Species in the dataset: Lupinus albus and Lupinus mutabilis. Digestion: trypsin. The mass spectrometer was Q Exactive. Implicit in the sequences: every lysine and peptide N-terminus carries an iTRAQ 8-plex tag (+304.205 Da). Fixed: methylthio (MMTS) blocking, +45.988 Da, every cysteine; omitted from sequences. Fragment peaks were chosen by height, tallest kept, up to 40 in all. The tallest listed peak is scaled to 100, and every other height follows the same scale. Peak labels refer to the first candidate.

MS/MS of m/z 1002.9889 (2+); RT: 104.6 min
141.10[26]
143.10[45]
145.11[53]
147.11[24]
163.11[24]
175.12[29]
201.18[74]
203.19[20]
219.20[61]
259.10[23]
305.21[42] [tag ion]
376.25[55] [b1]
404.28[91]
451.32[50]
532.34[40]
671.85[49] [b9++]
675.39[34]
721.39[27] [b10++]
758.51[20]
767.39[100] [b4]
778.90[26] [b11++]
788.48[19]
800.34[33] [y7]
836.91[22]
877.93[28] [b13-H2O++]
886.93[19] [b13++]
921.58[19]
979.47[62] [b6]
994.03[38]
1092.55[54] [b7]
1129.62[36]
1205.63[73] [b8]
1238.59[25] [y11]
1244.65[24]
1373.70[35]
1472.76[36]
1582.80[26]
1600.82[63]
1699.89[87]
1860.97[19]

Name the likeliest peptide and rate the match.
{"AFEDPDIIHVDDTVD": "confident, 99%"}

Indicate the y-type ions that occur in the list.
y7 and y11.